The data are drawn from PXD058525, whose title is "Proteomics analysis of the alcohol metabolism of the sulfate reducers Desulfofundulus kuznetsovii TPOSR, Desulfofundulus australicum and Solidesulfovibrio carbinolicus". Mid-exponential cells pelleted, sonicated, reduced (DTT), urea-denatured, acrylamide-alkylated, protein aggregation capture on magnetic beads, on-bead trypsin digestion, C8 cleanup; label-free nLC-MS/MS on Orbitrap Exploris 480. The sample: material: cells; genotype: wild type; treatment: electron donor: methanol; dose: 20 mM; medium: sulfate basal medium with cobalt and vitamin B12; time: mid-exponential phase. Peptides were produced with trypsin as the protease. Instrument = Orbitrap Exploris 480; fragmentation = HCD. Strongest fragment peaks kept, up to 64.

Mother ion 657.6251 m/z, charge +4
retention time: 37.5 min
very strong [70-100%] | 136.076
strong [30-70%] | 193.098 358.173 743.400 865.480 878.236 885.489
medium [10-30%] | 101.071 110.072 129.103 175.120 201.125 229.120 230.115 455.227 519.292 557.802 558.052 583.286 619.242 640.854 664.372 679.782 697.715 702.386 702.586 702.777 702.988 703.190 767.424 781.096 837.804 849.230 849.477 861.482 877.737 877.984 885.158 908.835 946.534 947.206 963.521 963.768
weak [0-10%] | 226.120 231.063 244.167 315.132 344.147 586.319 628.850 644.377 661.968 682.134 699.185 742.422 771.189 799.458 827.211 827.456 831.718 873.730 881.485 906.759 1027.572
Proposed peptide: IDIDLSKLPVDMLSLSGHKLHAPK
Match confidence: very likely, 90%
Modified residues: none
Elemental formula: C118H199N31O34S
Monoisotopic mass: 2626.4516 Da
Precursor error: +7.5 ppm
Bonds covered: 6 of 23
Protein match: Cysteine desulfurase (nifS, A0A4P6HKH4)
Position in protein: 184-207
Observed mass: 2626.471 Da
Annotated peaks: imm. H (110.072), y1-H2O (129.103), a2 (201.125), b2 (229.120), y2 (244.167), y12²⁺ (644.377), y14²⁺ (767.424), b15²⁺ (827.456), y16²⁺ (865.480), b8-NH3 (881.485)